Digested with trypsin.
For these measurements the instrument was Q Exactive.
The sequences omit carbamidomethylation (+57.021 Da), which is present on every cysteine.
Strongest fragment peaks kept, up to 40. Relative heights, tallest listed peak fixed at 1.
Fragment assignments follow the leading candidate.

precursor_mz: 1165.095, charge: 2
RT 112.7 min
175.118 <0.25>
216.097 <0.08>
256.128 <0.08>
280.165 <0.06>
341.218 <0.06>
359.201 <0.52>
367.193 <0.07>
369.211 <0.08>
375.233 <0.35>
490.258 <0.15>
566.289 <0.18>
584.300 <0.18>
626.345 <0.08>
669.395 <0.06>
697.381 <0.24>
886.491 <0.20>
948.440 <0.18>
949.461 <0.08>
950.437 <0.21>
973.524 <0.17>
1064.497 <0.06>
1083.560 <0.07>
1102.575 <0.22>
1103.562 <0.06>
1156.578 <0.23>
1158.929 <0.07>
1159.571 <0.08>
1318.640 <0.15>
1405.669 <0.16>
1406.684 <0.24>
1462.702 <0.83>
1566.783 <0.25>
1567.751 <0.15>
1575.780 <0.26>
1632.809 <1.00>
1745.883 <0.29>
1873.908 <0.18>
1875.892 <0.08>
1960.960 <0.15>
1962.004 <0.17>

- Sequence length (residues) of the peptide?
  23 residues.

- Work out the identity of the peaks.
    175.12 y1
  375.23 y3
  490.26 y4
  886.49 y8
  973.52 y9
  1102.58 y10
  1318.64 y12
  1405.67 y13
  1462.70 y14
  1575.78 y15
  1632.81 y16
  1745.88 y17
  1960.96 y19
  256.13 b3
  369.21 b4
  584.30 b6
  697.38 b7
  566.29 b6-H2O
  341.22 a4
  1156.58 precursor-NH3++
  216.10 SQ internal
  626.35 PSLSQI internal
  1406.68 y13 isotope

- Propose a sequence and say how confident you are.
  APSLSQIGLGSTDESPSLVDTVR
Reliability: very strong